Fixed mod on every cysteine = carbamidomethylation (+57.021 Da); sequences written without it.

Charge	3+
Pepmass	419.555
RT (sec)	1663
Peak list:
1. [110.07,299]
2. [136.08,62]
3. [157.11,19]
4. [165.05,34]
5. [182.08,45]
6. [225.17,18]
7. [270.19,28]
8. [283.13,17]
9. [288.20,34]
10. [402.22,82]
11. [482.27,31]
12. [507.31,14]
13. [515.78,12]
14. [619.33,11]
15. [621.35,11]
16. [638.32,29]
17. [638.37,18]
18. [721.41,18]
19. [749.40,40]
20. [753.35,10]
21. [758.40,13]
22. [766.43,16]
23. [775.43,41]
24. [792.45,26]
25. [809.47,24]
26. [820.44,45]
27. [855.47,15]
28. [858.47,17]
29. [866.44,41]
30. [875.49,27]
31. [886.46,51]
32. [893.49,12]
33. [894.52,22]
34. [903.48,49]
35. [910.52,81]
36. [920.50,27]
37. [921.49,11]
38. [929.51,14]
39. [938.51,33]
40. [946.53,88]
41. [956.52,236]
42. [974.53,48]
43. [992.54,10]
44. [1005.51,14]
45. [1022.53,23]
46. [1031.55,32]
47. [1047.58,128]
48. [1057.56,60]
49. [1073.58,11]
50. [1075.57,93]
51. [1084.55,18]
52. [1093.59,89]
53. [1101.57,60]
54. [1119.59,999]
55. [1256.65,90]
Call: HPRLDRQATY
Est. probability: 99%
Modified residues: none
Calculated monoisotopic mass: 1255.6422 Da
Cleavages seen: 9 of 9
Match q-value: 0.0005
From protein: Latent-transforming growth factor beta-binding protein 4 (LTBP4, Q8N2S1)
Residues: 1363-1372
Measured neutral mass: 1255.643 Da
Order not shown by the fragments: none
Annotated peaks: 110.07 [Imm-H]; 136.08 [Imm-Y]; 182.08 [y1]; 270.19 [internal RL]; 283.13 [y2]; 482.27 [internal PRLD]; 619.33 [b5]; 638.32 [y5]; 638.37 [internal PRLDR]; 753.35 [y6]; 758.40 [b6-NH3]; 766.43 [internal PRLDRQ]; 775.43 [b6]; 866.44 [y7]; 875.49 [a7]; 886.46 [b7-NH3]; 903.48 [b7]; 946.53 [a8]; 974.53 [b8]; 1005.51 [y8-NH3]; 1022.53 [y8]; 1047.58 [a9]; 1057.56 [b9-H2O]; 1075.57 [b9]; 1119.59 [y9]; 1256.65 [p]

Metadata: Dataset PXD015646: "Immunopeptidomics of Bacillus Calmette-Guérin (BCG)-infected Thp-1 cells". The sample: organism: Homo sapiens infected with Mycobacterium bovis BCG; strain: THP-1; material: macrophage-like cells (PMA-differentiated); treatment: infection with BCG-GFP; extract: HLA class I-bound peptides (W6/32 immunoprecipitation); fraction: pooled even HPLC fractions. The experiment did not involve protease digestion of the sample. The mass spectrometer was Orbitrap Fusion Lumos.